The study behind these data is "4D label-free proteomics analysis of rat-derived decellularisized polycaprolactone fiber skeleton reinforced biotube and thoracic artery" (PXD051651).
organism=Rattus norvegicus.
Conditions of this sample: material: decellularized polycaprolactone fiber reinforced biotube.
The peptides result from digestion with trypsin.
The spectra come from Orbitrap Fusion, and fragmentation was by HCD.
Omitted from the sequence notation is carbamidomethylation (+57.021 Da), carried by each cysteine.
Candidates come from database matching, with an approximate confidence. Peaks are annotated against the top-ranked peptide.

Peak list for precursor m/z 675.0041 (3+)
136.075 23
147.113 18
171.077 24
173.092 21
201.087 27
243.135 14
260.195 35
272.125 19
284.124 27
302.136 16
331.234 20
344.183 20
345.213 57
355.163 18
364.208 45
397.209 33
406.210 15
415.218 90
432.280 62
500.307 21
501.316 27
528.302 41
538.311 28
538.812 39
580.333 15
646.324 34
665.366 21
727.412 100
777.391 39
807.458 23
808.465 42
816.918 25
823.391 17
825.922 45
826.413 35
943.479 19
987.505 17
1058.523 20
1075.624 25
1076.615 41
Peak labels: y4+ 501.316, y6+ 727.412, y6++ 364.208, y8+ 943.479, y9+ 1058.523, y14++ 777.391, y15++ 825.922, b2+ 201.087, b3+ 302.136, y15-H2O++ 816.918, b3-H2O+ 284.124, b4-H2O+ 355.163, b7-H2O+ 646.324, a2+ 173.092
Best candidate: AETAPPPTSIDDTPEVLNR (90%)
PTMs: none | Elemental formula: C86H139N23O33 | Calculated mass: 2021.9906 Da | Share of listed intensity explained: 37% | Bonds covered: 8 of 18 | Precursor neutral mass: 2021.990 Da | Order taken from the database: A1-E2, P6-I10, D12-T13, P14-E15, V16-R19